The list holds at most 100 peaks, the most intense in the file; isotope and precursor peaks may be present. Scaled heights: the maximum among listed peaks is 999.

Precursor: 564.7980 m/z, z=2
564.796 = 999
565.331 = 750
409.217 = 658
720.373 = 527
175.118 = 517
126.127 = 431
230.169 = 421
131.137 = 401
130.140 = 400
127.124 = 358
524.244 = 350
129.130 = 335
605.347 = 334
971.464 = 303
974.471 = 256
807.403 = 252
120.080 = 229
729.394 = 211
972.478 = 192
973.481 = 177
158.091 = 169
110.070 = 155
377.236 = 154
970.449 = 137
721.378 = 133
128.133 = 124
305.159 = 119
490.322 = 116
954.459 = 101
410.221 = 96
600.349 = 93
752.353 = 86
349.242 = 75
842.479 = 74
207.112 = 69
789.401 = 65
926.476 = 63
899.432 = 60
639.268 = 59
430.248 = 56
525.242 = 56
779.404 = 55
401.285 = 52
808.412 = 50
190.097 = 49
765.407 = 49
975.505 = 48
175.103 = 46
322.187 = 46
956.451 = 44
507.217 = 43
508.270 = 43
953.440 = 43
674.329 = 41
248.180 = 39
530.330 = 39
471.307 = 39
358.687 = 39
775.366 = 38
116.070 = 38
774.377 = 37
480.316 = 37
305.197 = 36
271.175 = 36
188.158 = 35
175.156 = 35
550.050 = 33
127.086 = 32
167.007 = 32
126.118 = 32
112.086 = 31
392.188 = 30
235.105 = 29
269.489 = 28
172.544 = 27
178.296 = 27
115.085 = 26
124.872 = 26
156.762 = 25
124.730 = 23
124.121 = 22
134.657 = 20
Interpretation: (+229.16)-FLDDSFR
How sure: 99%
Other contenders: -
Precursor mass error: +0.0 ppm | Intensity explained: 66% | Bonds covered: 6 of 6 | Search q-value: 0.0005 | Measured neutral mass: 1127.581 Da
Peak labels:
ion	m/z
precursor^2	564.796
y3	409.217
b4	720.373
y1	175.118
reporter ion	126.127
cleaved tag	230.169
reporter ion	131.137
reporter ion	130.140
reporter ion	127.124
y4	524.244
reporter ion	129.130
b3	605.347
b5	807.403
immonium F	120.080
y1-NH3	158.091
b1	377.236
b4 13C	721.378
reporter ion	128.133
y2-NH3	305.159
b2	490.322
y3 13C	410.221
y6	752.353
a1	349.242
SF-CO internal	207.112
b5-H2O	789.401
y5	639.268
b5 13C	808.412
y2	322.187
y4-NH3	507.217
reporter ion	126.118
immonium R-NH3	112.086
y3-NH3	392.188
SF internal	235.105

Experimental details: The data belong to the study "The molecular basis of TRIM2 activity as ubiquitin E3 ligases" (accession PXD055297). Organisms in this study: Homo sapiens and Mus musculus. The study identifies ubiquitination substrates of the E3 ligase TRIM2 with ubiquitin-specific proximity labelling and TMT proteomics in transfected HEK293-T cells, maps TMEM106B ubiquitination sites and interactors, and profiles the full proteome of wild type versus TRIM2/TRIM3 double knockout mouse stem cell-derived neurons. Sample conditions: method: TMT isobaric labelling, high pH reversed-phase fractionation, nanoLC-MS/MS DDA; fraction: fraction 11. The peptides come from proteins digested with trypsin. Fragmentation by HCD.